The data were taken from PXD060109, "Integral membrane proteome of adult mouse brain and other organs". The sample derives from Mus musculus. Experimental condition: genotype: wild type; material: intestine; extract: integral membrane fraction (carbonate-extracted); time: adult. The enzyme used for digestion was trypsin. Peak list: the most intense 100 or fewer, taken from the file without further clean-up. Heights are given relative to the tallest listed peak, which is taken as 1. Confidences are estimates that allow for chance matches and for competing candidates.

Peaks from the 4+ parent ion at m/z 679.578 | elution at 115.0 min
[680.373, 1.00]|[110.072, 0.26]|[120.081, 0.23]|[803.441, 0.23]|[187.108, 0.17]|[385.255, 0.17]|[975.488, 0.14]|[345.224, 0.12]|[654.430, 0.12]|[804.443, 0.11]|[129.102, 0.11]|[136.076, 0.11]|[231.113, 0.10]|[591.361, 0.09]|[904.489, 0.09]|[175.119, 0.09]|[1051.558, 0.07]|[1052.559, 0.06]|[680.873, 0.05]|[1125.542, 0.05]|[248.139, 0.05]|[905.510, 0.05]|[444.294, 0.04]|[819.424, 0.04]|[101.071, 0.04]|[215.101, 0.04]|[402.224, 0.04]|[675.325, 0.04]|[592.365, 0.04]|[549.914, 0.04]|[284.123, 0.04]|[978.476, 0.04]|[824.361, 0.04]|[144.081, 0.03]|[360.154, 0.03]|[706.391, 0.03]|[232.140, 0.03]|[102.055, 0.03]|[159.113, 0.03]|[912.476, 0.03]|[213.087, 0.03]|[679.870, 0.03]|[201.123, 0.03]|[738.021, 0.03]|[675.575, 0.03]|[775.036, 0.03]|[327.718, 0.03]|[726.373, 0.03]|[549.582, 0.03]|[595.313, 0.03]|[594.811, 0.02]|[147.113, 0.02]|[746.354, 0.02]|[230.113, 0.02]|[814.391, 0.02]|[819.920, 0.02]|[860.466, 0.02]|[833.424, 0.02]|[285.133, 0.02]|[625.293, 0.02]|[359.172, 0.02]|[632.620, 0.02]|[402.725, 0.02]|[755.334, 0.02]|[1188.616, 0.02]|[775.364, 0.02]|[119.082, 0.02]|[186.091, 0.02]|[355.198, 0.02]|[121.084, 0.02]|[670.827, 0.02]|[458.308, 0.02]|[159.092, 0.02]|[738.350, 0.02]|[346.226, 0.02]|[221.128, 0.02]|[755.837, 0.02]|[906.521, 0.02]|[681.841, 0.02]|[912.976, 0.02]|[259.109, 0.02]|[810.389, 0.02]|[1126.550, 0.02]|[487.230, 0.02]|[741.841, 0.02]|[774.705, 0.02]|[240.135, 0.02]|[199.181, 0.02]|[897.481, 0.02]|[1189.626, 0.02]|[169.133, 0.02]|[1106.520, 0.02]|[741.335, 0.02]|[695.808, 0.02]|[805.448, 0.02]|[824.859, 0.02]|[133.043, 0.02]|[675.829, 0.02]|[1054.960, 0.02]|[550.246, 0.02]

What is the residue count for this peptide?
The peptide is 22 residues long.

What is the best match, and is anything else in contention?
QFTQC(+57.02)EEKAEYIHFTPDFVLGR
Confidence: almost certain, 99%

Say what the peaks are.
H immonium 110.072
F immonium 120.081
y7 803.441
y3 345.224
y7 iso1 804.443
Y immonium 136.076
y5 591.361
y8 904.489
y1 175.119
y9 1051.558
y9 iso1 1052.559
a2 248.139
y4 444.294
a1 101.071
y7++ 402.224
prec-NH3++++ 675.325
y5 iso1 592.365
b13-NH3++ 824.361
b3-NH3 360.154
y6 706.391
y2 232.140
E immonium 102.055
int. PD 213.087
prec-NH3++++ iso1 675.575
y10++ iso1 595.313
y10++ 594.811
int. TQ 230.113
int. HF 285.133
b3-H2O 359.172
y7++ iso1 402.725
b12-H2O++ 755.334
y10 1188.616
F immonium iso1 121.084
y3 iso1 346.226
b12-H2O++ iso1 755.837
b2-NH3 259.109
b4-H2O 487.230
y10 iso1 1189.626
y7 iso2 805.448
b13-NH3++ iso1 824.859
C(cam) immonium 133.043
prec-NH3++++ iso2 675.829